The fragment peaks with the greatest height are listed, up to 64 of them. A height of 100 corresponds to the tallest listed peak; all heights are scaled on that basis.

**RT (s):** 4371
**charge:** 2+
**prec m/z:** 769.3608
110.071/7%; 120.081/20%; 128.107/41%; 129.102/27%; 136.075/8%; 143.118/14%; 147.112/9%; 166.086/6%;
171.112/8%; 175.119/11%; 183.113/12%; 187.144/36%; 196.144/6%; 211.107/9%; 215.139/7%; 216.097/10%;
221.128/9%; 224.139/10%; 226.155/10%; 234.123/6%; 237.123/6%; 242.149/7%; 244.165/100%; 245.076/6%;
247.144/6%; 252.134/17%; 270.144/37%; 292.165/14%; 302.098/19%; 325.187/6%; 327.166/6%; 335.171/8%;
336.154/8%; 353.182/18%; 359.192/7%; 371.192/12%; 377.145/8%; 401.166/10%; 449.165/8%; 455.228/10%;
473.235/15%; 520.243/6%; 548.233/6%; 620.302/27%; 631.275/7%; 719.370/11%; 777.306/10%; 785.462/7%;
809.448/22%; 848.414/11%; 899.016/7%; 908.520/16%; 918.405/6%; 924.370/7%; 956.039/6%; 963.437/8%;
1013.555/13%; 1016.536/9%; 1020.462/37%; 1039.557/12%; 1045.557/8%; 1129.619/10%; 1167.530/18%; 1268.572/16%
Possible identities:
1) (ac)-LNTFGDEVFNDPK (99%)
Mods: acetylation on the N-terminus
Formula: C69H100N16O24
Calculated mass: 1536.7096 Da
Intensity explained: 60%
Cleavages seen: 11 of 12
Protein: Laminin subunit gamma-1 (LAMC1, P11047)
Position in protein: 256-268
Protein's organism: Homo sapiens
Precursor neutral mass: 1536.707 Da
Assignments: 120.08 Imm-F, 128.11 a1, 129.10 y1-H2O, 147.11 y1, 216.10 int(NT), 226.16 y2-H2O, 242.15 a2, 244.17 y2, 245.08 int(DE), 247.14 int(VF), 252.13 b2-H2O, 270.14 b2, 302.10 int(GDE), 353.18 b3-H2O, 359.19 y3, 371.19 b3, 377.15 int(FND), 401.17 int(GDEV), 449.17 int(FGDE), 455.23 y4-H2O, 473.24 y4, 620.30 y5, 719.37 y6, 848.41 y7, 963.44 y8, 1020.46 y9, 1167.53 y10, 1268.57 y11

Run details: The sample analysed here came from Homo sapiens. Enzymatic digestion was performed using trypsin. The experiment used HCD for fragmentation.